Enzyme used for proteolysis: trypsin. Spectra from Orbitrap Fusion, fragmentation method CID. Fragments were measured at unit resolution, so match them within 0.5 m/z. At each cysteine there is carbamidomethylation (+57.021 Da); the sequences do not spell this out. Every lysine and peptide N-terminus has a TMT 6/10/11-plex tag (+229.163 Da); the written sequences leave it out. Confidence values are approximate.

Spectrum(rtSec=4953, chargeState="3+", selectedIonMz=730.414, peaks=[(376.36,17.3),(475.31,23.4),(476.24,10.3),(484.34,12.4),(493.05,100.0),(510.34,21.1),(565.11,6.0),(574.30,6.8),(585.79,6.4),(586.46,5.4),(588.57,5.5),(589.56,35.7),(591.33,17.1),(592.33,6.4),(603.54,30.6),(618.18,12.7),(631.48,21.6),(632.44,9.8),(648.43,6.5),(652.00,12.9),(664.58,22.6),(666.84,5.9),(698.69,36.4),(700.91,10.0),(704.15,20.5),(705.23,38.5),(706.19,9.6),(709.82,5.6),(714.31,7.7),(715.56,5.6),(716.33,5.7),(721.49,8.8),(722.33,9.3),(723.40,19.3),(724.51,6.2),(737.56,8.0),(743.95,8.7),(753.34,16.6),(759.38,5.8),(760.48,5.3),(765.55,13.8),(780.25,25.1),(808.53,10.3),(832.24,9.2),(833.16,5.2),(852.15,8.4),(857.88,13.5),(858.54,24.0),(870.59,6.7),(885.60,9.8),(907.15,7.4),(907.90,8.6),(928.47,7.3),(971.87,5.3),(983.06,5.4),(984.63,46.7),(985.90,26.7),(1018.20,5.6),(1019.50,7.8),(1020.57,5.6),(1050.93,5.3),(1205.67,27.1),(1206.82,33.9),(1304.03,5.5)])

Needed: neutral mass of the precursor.
2188.220 Da; that is (m/z − 1.00728) times 3.

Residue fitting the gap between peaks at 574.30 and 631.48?
gap=57.18; residue=glycine (G); residue mass=57.02

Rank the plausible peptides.
1. HEGAVPAAGWPQQGVVK (prob. 99%)

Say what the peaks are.
y1 at 376.36; y2 at 475.31; y2 iso1 at 476.24; y7++ at 493.05; b9++ at 510.34; y3 at 574.30; y8++ at 585.79; b10++ at 603.54; y4 at 631.48; y4 iso1 at 632.44; b11++ at 652.00; b5 at 723.40; b5 iso1 at 724.51; y5 at 759.38; b13++ at 780.25; b14++ at 808.53; b15++ at 857.88; y6-NH3 at 870.59; b16++ at 907.90; y7 at 984.63; b9 at 1019.50; b9 iso1 at 1020.57; b10 at 1205.67

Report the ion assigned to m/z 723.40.
m/z 723.40 is labelled b5, which refers to the first 5 residues (HEGAV), charge 1+.